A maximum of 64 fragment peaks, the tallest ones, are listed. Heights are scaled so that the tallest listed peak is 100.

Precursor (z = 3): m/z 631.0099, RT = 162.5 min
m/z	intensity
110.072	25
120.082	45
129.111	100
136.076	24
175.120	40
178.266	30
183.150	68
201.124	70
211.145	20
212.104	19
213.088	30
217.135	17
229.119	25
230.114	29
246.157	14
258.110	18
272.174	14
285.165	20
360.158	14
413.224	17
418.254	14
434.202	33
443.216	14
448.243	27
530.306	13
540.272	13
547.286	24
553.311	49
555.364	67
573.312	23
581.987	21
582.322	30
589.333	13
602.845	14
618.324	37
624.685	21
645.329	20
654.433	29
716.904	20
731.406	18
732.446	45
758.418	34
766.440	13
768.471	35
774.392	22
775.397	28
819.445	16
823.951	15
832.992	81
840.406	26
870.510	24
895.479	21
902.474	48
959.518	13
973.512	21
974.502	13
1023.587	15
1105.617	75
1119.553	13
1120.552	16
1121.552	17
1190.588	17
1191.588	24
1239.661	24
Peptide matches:
1) FPDVDLVPIHLDNLQR - 0.99
Mods: none
Theoretical neutral mass: 1889.9999 Da
Error: +4.2 ppm
Matched intensity: 29%
Bonds covered: 11 of 15
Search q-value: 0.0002
Measured neutral mass: 1890.008 Da
What each peak is: 175.12 is y1, 530.31 is y4, 645.33 is y5, 758.42 is y6, 895.48 is y7, 448.24 is y7++, 1105.62 is y9, 553.31 is y9++, 602.85 is y10++, 716.90 is y12++, 766.44 is y13++, 823.95 is y14++, 581.99 is y15+++, 360.16 is b3, 217.14 is a2, 443.22 is int(DVDL), 540.27 is int(PDVDL), 110.07 is immonium H, 120.08 is immonium F, 582.32 is y15+++ iso1

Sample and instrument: Material from Rhizobium etli CFN 42 was analysed. The digestion used trypsin. Instrument: LTQ; fragmentation: HCD.